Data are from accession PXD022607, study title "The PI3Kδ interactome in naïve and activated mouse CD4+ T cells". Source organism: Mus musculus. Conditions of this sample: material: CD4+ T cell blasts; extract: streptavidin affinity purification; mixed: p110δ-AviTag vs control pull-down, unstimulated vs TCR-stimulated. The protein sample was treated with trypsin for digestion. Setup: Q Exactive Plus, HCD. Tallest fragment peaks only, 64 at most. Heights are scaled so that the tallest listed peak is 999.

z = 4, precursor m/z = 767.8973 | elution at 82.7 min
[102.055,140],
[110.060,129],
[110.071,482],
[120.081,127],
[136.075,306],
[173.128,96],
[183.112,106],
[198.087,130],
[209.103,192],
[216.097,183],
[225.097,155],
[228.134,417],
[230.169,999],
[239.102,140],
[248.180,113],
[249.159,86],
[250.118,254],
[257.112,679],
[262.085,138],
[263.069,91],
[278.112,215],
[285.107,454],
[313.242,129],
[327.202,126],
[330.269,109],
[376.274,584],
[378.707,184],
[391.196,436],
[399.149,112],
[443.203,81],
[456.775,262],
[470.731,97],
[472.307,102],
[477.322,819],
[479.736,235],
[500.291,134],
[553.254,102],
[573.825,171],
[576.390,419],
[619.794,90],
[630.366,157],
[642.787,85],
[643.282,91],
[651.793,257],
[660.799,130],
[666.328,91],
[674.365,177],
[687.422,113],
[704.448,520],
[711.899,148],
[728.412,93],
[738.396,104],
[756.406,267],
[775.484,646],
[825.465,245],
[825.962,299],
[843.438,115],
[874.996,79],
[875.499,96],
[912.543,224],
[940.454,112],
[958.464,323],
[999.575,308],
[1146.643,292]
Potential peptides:
* (tmt)-EENK(ac)SDMNTVLNYIFSHAQVTK(tmt) (highly likely, 85%)
Elemental formula: C129[13C]8H216N32[15N]2O43S
Theoretical neutral mass: 3067.5690 Da
Precursor error: -2.9 ppm
Explained intensity: 69%
Source protein: Acetyl-CoA carboxylase 1 (Acaca, Q5SWU9)
Location: 1014-1035
Organism: Mus musculus
Observed mass: 3067.560 Da
Order not fixed by the main ion series: E1-M7, N8-T9, L11-N12
Fragment ions: 102.055 -> E immonium, 110.071 -> H immonium, 120.081 -> F immonium, 136.075 -> Y immonium, 198.087 -> internal NT-H2O, 209.103 -> internal HA, 216.097 -> internal NT, 225.097 -> internal SH, 228.134 -> internal LN, 230.169 -> tag ion, 250.118 -> internal NY-CO, 278.112 -> internal NY, 327.202 -> internal VLN, 376.274 -> y1, 391.196 -> internal LNY, 443.203 -> internal FSHA, 456.775 -> y6 2+, 477.322 -> y2, 500.291 -> y7 2+, 553.254 -> b7 2+, 573.825 -> y8 2+, 576.390 -> y3, 630.366 -> y9 2+, 651.793 -> b9-H2O 2+, 660.799 -> b9 2+, 687.422 -> y4-NH3, 704.448 -> y4, 711.899 -> y10 2+, 775.484 -> y5, 825.465 -> y12 2+, 825.962 -> y12 2+ M+1, 874.996 -> y13 2+, 875.499 -> y13 2+ M+1, 912.543 -> y6, 999.575 -> y7, 1146.643 -> y8